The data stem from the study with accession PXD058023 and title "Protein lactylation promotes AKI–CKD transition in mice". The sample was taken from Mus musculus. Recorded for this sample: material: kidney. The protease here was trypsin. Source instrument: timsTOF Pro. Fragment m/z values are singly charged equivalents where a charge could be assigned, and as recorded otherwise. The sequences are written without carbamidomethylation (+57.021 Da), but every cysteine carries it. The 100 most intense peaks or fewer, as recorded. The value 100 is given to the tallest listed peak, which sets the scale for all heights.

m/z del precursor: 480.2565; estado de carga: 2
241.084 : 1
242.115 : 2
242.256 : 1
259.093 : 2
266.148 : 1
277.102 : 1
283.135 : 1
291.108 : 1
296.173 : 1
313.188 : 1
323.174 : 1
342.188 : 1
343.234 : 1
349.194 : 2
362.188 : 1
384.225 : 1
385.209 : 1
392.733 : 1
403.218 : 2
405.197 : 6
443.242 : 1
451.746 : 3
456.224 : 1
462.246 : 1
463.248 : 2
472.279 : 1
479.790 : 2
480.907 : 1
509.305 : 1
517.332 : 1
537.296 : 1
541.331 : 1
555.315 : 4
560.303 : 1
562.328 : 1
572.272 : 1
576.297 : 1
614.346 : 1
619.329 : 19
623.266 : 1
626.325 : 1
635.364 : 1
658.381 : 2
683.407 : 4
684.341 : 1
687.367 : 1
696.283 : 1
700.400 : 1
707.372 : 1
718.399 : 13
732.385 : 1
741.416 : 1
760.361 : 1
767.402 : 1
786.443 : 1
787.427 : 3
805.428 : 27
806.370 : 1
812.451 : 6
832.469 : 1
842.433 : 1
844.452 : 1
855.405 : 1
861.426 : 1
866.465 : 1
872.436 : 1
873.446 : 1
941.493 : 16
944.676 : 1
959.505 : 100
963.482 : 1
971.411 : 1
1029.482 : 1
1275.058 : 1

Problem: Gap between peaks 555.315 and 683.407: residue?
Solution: A residue mass of 128.095, that of lysine (K), matches the observed gap of 128.092.

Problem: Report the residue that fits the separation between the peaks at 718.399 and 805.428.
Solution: The gap equals 87.029 and corresponds to serine (S), which has a residue mass of 87.032.

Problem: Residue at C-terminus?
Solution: It is glutamate (E).

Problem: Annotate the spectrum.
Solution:
277.102  y2 +EE
405.197  y3 +K
619.329  y4 +K(+86.04)
718.399  y5 +V
805.428  y6 +S
403.218  y6(2+)
451.746  y7(2+) +P
242.115  b3 +GPS
555.315  b5 +VK(+86.04)
683.407  b6 +K
812.451  b7 +E
259.093  y2-H2O
787.427  y6-H2O
323.174  b4-H2O
537.296  b5-H2O
959.505  precursor
343.234  internal-K(+86.04)K
472.279  internal-K(+86.04)KE

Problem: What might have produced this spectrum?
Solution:
* GPSVK(+86.04)KEE | highly likely

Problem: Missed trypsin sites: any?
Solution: Missed after K6; count 1.

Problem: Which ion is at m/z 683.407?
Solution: At m/z 683.407 the ion is b6, which denotes the first 6 residues (GPSVKK), charge 1+.

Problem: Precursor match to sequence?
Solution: That is an error of +1.4 ppm, since the calculated m/z is 480.2558.